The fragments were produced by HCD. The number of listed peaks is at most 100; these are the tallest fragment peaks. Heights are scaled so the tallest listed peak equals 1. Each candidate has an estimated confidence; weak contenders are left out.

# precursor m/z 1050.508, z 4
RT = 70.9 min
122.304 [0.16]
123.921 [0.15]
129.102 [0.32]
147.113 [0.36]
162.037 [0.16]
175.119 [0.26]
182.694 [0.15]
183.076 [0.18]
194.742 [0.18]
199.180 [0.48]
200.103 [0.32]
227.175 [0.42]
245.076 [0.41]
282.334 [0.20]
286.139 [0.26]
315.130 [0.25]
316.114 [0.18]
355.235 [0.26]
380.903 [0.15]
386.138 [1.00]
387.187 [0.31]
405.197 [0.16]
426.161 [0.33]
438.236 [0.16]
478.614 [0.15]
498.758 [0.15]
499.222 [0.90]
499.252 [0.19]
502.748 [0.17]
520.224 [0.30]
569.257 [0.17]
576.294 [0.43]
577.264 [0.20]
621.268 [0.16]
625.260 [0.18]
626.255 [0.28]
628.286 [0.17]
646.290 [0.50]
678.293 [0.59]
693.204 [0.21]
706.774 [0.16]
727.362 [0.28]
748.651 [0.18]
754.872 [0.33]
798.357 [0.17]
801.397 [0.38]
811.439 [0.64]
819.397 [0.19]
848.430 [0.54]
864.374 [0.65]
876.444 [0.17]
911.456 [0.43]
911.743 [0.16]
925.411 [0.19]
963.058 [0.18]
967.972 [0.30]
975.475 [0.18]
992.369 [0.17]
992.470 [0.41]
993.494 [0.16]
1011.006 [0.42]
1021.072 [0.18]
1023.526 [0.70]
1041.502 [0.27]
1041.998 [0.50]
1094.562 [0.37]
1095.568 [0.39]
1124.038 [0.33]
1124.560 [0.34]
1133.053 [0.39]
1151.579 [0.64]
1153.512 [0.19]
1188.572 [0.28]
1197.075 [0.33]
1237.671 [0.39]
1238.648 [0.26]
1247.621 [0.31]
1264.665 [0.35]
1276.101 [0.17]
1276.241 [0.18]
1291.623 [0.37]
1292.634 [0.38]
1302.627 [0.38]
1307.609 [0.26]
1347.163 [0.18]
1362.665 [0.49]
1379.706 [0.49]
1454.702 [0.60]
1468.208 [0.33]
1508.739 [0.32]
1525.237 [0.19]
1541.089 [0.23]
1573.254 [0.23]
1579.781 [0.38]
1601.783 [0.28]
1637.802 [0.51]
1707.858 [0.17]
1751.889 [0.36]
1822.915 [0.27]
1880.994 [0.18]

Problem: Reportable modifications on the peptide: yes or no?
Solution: No modifications to list.

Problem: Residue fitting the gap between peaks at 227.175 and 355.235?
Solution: The gap comes to 128.060. The residue that fits is glutamine (Q), residue mass 128.059.

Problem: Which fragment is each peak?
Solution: 147.113 is y1 +K, 405.197 is y3 +EE, 520.224 is y4 +D, 621.268 is y5 +T, 678.293 is y6 +G, 864.374 is y7 +W, 992.470 is y8 +K, 1291.623 is y11 +GEL, 1362.665 is y12 +A, 1637.802 is y14 +FQ, 819.397 is y14^2+, 911.456 is y16^2+ +AL, 975.475 is y17^2+ +Q, 1011.006 is y18^2+ +A, 1197.075 is y21^2+ +EQD, 1468.208 is y26^2+, 227.175 is b2 +LL, 355.235 is b3 +Q, 811.439 is b7, 1023.526 is b9 +PD, 1094.562 is b10 +A, 1151.579 is b11 +G, 576.294 is b11^2+, 1264.665 is b12 +I, 1379.706 is b13 +D, 1508.739 is b14 +E, 754.872 is b14^2+, 1579.781 is b15 +A, 1707.858 is b16 +Q, 1454.702 is b27^2+, 129.102 is y1-H2O, 387.187 is y3-H2O, 1124.038 is y20-NH3^2+, 1188.572 is y21-NH3^2+, 1247.621 is b12-NH3, 199.180 is a2, 200.103 is int QA, 245.076 is int DE, 286.139 is int GID, 315.130 is int QDA, 316.114 is int DEA, 569.257 is int PDAGID, 1095.568 is b10 isotope, 1292.634 is y11 isotope

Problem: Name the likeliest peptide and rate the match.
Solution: LLQANRDPDAGIDEAQVEQDAQALFQAGELKWGTDEEK [99%]